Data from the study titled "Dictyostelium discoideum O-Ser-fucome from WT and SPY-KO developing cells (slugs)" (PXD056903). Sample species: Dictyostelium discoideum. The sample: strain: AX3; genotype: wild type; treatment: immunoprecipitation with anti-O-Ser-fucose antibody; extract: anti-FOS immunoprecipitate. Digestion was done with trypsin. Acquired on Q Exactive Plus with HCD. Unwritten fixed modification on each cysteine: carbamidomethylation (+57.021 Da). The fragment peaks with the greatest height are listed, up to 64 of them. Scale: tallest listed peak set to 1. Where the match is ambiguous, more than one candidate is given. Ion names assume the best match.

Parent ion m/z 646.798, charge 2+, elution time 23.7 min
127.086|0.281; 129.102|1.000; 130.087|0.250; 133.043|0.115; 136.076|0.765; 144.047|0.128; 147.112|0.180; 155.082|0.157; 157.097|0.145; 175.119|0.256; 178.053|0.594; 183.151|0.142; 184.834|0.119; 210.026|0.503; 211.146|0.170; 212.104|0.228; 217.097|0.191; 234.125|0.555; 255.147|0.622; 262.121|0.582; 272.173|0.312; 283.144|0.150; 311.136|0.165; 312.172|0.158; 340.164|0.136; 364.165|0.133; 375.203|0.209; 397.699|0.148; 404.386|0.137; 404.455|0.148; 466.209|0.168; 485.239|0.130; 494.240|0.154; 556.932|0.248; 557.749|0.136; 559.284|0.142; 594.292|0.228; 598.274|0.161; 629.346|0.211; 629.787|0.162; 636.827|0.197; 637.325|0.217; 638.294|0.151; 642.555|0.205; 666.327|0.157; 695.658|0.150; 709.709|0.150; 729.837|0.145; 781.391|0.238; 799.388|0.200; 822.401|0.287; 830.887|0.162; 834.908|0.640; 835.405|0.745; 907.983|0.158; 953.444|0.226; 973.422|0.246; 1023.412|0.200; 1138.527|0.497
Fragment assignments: 175.119 (y1), 594.292 (y6), 822.401 (y8), 953.444 (y9), 1138.527 (y12), 155.082 (b2), 212.104 (b3), 340.164 (b5), 127.086 (a2), 638.294 (precursor-NH3(2+))
What it could be:
1. GPGGAMDLTSSGSR	fairly high
Theoretical neutral mass: 1291.5827 Da
Source protein: Probable succinyl-CoA:3-ketoacid coenzyme A transferase, mitochondrial (oxct1, Q54JD9)
Position in protein: 413-426
Neutral mass: 1291.581 Da